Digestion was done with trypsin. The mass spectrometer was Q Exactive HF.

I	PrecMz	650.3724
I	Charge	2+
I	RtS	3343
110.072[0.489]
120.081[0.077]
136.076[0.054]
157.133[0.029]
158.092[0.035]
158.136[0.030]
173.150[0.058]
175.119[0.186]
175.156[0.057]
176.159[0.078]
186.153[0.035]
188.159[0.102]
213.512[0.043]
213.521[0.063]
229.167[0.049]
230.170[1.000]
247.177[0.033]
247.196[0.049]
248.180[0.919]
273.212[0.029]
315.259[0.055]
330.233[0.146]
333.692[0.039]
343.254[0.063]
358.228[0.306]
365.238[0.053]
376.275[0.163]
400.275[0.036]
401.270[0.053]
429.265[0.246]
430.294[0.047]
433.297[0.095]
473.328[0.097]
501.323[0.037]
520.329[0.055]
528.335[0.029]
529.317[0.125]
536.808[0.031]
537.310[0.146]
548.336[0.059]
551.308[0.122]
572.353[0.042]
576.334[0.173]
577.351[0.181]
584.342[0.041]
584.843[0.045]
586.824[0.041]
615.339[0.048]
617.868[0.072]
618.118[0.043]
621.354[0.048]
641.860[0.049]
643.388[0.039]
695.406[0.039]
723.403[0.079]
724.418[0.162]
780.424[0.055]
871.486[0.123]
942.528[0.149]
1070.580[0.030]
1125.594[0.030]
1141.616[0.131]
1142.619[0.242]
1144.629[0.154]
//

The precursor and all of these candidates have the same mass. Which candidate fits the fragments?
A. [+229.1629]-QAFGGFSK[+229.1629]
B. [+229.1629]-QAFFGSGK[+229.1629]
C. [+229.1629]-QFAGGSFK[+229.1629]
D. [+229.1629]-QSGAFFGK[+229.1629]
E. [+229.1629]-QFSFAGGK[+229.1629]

Which one? B, [+229.1629]-QAFFGSGK[+229.1629]. Matched b and y ions by option: 7 for A, 12 for B, 5 for C, 4 for D and 4 for E.

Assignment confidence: 0.99
Identified fragments: immonium F 120.081 | intact tag 230.170 | a1 330.233 | b1 358.228 | y1 376.275 | a2 401.270 | b2 429.265 | y2 433.297 | y3 520.329 | a3 548.336 | b3 576.334 | y4 577.351 | p-17(2+) 641.860 | a4 695.406 | b4 723.403 | y5 724.418 | b5 780.424 | y6 871.486 | y7 942.528